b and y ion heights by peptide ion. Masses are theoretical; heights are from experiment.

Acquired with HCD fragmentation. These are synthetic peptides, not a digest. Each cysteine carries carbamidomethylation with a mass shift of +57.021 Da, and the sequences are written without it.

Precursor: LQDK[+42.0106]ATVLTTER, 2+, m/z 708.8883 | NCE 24
(175.12 40) y1
(242.15 509) b2
(304.16 30) y2
(357.18 190) b3
(405.21 130) y3
(506.26 280) y4
(527.28 180) b4
(530.80 20) y9^2+
(588.32 90) y10^2+
(598.32 170) b5
(619.34 460) y5
(652.35 220) y11^2+
(699.37 70) b6
(718.41 230) y6
(798.44 90) b7
(819.46 589) y7
(890.49 559) y8
(911.52 50) b8
(1012.57 20) b9
(1060.60 180) y9
(1175.63 999) y10
(1303.69 10) y11

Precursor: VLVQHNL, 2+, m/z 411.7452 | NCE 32
(132.10 30) y1
(213.16 470) b2
(246.14 90) y2
(305.67 20) y5^2+
(362.21 30) y6^2+
(383.20 999) y3
(511.26 160) y4
(577.35 20) b5
(610.33 490) y5
(723.41 190) y6

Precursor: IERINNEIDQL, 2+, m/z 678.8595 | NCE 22
(132.10 40) y1
(243.13 250) b2
(260.16 300) y2
(375.19 430) y3
(399.24 110) b3
(435.23 270) b7^2+
(488.27 100) y4
(491.77 200) b8^2+
(512.32 100) b4
(549.28 529) b9^2+
(557.80 410) y9^2+
(613.31 749) b10^2+
(617.31 40) y5
(622.32 20) y10^2+
(626.36 130) b5
(731.36 30) y6
(740.40 140) b6
(845.40 30) y7
(869.45 490) b7
(958.48 20) y8
(982.53 999) b8
(1097.56 529) b9
(1114.59 40) y9
(1225.62 100) b10
(1243.63 10) y10

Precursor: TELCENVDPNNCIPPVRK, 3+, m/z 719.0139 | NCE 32
(147.11 10) y1
(231.10 659) b2
(298.70 120) y5^2+
(303.21 70) y2
(344.18 120) b3
(492.28 10) y8^2+
(499.34 100) y4
(504.21 50) b4
(596.39 999) y5
(597.82 400) y10^2+
(633.25 20) b5
(655.34 90) y11^2+
(704.87 50) y12^2+
(709.47 90) y6
(747.30 30) b6
(761.89 120) y13^2+
(826.41 160) y14^2+
(846.37 60) b7
(869.50 40) y7
(906.43 180) y15^2+
(961.39 50) b8
(962.97 150) y16^2+
(983.55 50) y8
(1194.64 230) y10
(1309.67 60) y11

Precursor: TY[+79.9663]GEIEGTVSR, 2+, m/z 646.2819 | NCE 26
(175.12 60) y1
(262.15 140) y2
(345.08 839) b2
(361.22 110) y3
(402.11 150) b3
(462.27 60) y4
(519.29 559) y5
(531.15 539) b4
(595.76 40) y10^2+
(644.23 230) b5
(648.33 819) y6
(761.42 539) y7
(773.28 90) b6
(890.46 130) y8
(931.34 20) b8
(947.48 999) y9
(1030.41 20) b9
(1190.51 80) y10

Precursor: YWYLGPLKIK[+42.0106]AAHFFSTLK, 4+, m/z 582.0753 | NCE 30
(147.11 130) y1
(260.20 20) y2
(350.15 589) b2
(440.24 60) y7^2+
(448.28 30) y4
(511.28 20) y9^2+
(513.21 80) b3
(548.33 150) y14^3+
(567.33 579) y15^3+
(595.34 30) y5
(596.33 70) y10^2+
(605.03 470) y16^3+
(652.87 130) y11^2+
(659.38 999) y17^3+
(716.92 130) y12^2+
(721.41 130) y18^3+
(742.41 110) y6
(773.46 20) y13^2+
(821.99 130) y14^2+
(850.50 739) y15^2+
(879.47 70) y7
(907.04 250) y16^2+
(950.51 20) y8
(1021.55 60) y9
(1191.65 40) y10
(1304.74 20) y11